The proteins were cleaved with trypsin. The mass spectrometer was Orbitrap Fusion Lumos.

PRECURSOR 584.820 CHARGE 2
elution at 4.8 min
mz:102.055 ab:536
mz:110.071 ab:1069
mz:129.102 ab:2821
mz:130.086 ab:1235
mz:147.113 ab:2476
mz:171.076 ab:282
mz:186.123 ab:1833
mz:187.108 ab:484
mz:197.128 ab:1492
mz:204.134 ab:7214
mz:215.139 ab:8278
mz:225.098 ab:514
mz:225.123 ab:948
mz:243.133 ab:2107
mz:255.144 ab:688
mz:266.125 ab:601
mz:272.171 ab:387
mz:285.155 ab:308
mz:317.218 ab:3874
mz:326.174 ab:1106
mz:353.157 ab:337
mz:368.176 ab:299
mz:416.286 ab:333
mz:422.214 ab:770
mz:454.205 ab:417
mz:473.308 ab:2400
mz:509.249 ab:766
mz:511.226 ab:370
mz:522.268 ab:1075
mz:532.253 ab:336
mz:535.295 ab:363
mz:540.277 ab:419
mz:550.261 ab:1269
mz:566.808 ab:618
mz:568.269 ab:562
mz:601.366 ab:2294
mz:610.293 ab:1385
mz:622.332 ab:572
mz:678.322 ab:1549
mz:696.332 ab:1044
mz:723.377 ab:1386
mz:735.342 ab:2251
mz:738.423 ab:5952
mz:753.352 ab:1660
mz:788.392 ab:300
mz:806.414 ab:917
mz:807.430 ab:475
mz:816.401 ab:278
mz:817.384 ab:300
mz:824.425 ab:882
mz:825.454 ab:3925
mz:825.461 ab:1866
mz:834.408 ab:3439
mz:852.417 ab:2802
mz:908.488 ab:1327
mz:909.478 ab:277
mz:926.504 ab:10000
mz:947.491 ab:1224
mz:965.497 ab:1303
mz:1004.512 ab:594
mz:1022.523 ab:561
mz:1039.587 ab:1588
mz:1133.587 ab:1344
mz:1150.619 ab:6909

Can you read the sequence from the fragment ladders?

Since the precursor at m/z 584.820 has charge 2+, its neutral mass is 1167.625 Da.

Start at 19.018 (water plus a proton) and follow the y series from the C-terminus:
y1 147.113: +128.095 = K
y2 204.134: +57.021 = G
y3 317.218: +113.084 = L/I
y4 416.286: +99.068 = V
y5 473.308: +57.022 = G
y6 601.366: +128.058 = Q
y7 738.423: +137.057 = H
y8 825.461: +87.038 = S
y9 926.504: +101.043 = T
y10 1039.587: +113.083 = L/I
From the last y ion to the whole peptide (MH+): 129.05 = E

From the N-terminus, the b series, with one proton (1.007) as its origin:
b2 243.133: +242.126 = a gap that could be E + L/I, or K + N
b? 568.269: +325.136 = a stretch that the mass alone does not identify
b? 696.332: +128.063 = Q
b? 753.352: +57.020 = G
b? 852.417: +99.065 = V
b? 965.497: +113.080 = L/I
b? 1022.523: +57.026 = G
Between the last b ion and the whole peptide (MH+ - H2O): 128.10 = K

The spectrum matches ELTSHQGVLGK, whose calculated mass is 1167.625 Da. The steps do not tell L from I, so the letters chosen there are not shown by the ladders.

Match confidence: very high, 99%
Annotation:
102.06 a1
110.07 imm(H)
129.10 y1-H2O
130.09 y1-NH3
147.11 y1
186.12 y2-H2O
187.11 y2-NH3
204.13 y2
215.14 a2
225.10 internal SH
225.12 b2-H2O
243.13 b2
266.13 internal HQ
285.16 internal QGV
317.22 y3
326.17 b3-H2O
353.16 internal SHQ
368.18 b7-H2O^2
416.29 y4
422.21 internal HQGV
454.21 internal TSHQ
473.31 y5
540.28 a5
550.26 b5-H2O
568.27 b5
601.37 y6
678.32 b6-H2O
696.33 b6
735.34 b7-H2O
738.42 y7
753.35 b7
824.43 a8
825.46 y8
834.41 b8-H2O
852.42 b8
908.49 y9-H2O
909.48 y9-NH3
926.50 y9
947.49 b9-H2O
965.50 b9
1004.51 b10-H2O
1022.52 b10
1039.59 y10